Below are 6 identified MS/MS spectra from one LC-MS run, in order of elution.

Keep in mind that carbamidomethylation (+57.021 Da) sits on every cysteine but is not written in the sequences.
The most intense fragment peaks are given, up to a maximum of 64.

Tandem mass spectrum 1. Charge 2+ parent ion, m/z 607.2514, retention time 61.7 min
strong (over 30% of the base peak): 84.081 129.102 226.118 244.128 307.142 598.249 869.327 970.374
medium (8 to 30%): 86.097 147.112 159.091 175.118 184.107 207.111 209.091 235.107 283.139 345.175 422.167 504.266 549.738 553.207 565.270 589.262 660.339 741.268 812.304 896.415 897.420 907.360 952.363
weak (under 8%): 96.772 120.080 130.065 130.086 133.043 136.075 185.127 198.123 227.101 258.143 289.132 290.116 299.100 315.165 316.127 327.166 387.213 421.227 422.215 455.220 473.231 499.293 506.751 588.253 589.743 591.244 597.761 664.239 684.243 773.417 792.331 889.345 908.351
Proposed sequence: DKTGAGMMDCK
Estimated probability: 99%
Mods: only the fixed ones
Error: -4.5 ppm
Intensity explained: 71%
Cleavages seen: 10 of 10
Precursor neutral mass: 1212.488 Da
Interpreted peaks: 129.102 y1-H2O, 970.374 y9, 307.142 y2, 226.118 b2-H2O, 869.327 y8, 244.128 b2, 598.249 prec-H2O²⁺, 84.081 immonium K-NH3, 741.268 y6, 549.738 y10²⁺, 907.360 b9, 345.175 b3, 147.112 y1, 952.363 y9-H2O, 422.167 y3, 553.207 y4, 812.304 y7, 327.166 b3-H2O, 130.086 y1-NH3, 289.132 y2-H2O, 473.231 b5, 792.331 b8, 227.101 b2-NH3, 684.243 y5, 889.345 b9-H2O, 455.220 b5-H2O, 133.043 immonium C(cam), 290.116 y2-NH3

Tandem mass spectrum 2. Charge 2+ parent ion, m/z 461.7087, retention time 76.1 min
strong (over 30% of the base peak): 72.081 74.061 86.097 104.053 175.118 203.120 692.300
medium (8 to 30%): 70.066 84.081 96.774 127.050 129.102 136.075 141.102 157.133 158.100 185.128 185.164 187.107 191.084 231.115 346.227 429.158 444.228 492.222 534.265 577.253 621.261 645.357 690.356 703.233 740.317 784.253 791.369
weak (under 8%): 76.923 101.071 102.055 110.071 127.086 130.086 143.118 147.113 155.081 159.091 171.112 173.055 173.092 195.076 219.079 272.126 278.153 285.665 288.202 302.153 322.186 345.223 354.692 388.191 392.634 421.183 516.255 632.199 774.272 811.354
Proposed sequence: MVAEAMDR
Estimated probability: 99%
Mods: none
Error: -2.1 ppm
Intensity explained: 46%
Cleavages seen: 6 of 7
Precursor neutral mass: 921.403 Da
Interpreted peaks: 203.120 a2, 692.300 y6, 72.081 immonium V, 175.118 y1, 104.053 immonium M, 231.115 b2, 492.222 y4, 791.369 y7, 621.261 y5, 302.153 b3, 421.183 y3, 143.118 VA-CO internal, 171.112 VA internal, 102.055 immonium E

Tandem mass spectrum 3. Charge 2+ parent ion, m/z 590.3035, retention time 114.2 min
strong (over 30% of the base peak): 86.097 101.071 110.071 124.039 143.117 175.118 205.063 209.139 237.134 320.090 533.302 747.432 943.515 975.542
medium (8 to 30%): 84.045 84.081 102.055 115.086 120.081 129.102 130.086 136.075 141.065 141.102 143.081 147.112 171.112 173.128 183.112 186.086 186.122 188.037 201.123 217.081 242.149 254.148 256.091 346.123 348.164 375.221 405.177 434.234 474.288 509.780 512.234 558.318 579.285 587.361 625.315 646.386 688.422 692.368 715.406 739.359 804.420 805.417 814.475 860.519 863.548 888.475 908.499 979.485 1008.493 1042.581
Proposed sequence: GM[Oxidation]DITIVTSAR
Estimated probability: 99%
Mods: oxidation on M2
Error: -3.5 ppm
Intensity explained: 29%
Cleavages seen: 7 of 10
Precursor neutral mass: 1178.592 Da
Interpreted peaks: 747.432 y7, 86.097 immonium L/I, 320.090 b3, 175.118 y1, 975.542 y9, 533.302 y5, 205.063 b2, 646.386 y6, 434.234 y4, 860.519 y8, 141.065 b2-CH4SO, 256.091 b3-CH4SO

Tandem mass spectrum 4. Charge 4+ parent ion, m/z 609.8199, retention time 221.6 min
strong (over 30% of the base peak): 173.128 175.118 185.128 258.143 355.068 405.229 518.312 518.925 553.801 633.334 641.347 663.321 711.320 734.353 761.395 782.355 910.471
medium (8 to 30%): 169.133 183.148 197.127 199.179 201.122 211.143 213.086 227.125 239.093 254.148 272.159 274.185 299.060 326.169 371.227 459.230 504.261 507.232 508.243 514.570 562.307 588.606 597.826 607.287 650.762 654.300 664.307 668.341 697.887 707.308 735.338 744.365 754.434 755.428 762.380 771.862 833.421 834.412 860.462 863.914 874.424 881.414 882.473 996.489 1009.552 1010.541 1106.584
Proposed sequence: ALAESMNPDLLSAIQQHISIER
Estimated probability: 99%
Mods: none
Error: +1.1 ppm
Intensity explained: 28%
Cleavages seen: 11 of 21
Precursor neutral mass: 2435.250 Da
Interpreted peaks: 553.801 y9-NH3²⁺, 641.347 y11²⁺, 175.118 y1, 185.128 b2, 910.471 b17²⁺, 754.434 y6, 697.887 y12²⁺, 1010.541 y8, 882.473 y7, 562.307 y9²⁺, 272.159 LSA internal, 860.462 y15²⁺, 597.826 y10²⁺, 254.148 LSA-H2O internal, 1106.584 y9-NH3, 326.169 PDL internal

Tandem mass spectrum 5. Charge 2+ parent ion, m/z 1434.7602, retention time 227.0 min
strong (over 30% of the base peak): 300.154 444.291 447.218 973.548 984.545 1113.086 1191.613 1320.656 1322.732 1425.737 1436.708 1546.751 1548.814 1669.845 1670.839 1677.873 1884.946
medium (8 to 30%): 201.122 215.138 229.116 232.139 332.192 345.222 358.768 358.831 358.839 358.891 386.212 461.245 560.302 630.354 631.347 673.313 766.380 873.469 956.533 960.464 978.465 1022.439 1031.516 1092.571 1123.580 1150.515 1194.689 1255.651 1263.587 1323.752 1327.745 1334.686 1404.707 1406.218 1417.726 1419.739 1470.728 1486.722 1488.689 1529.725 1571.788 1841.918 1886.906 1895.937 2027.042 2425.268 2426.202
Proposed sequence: SLSQVEALRPLQPEESMPFVGEVLGR
Estimated probability: 90%
Mods: none
Error: +7.2 ppm
Intensity explained: 49%
Cleavages seen: 12 of 25
Precursor neutral mass: 2867.506 Da
Interpreted peaks: 1113.086 y20²⁺, 1425.737 prec-H2O²⁺, 1191.613 y11, 984.545 b9, 444.291 y4, 1677.873 b15, 1884.946 y17, 1320.656 y12, 1546.751 y14, 1322.732 b12, 973.548 y9, 300.154 VEA internal, 1895.937 b17, 630.354 y6, 201.122 b2, 229.116 VE internal, 232.139 y2, 1529.725 y14-NH3, 1194.689 b11, 1334.686 y24²⁺, 345.222 y3

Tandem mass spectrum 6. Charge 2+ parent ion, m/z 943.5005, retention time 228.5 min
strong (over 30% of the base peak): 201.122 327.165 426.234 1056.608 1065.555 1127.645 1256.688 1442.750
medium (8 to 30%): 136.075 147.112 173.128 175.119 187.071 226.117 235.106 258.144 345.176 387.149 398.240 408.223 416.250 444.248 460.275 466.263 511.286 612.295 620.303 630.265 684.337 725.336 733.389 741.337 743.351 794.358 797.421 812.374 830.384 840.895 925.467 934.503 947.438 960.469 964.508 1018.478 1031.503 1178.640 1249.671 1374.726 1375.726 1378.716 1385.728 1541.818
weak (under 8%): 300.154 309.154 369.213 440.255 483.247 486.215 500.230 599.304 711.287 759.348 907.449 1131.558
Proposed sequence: SLGSIGEDAIPILCEALK
Estimated probability: 95%
Mods: only the fixed ones
Error: -0.1 ppm
Intensity explained: 41%
Cleavages seen: 9 of 17
Precursor neutral mass: 1884.986 Da
Interpreted peaks: 1056.608 y9, 1127.645 y10, 327.165 b4-H2O, 201.122 b2, 733.389 y6, 620.303 y5, 812.374 b9-H2O, 173.128 a2, 345.176 b4, 830.384 b9, 684.337 PILCEA internal, 925.467 b10-H2O, 258.144 b3, 1541.818 y14, 741.337 b8-H2O, 460.275 y4, 147.112 y1, 300.154 IGE internal, 759.348 b8

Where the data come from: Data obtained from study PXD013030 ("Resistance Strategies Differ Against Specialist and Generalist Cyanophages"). Recorded for this sample: organism: Synechococcus; treatment: cyanophage infection. Protease used: trypsin. The mass spectrometer used was Q Exactive, with HCD as the fragmentation method.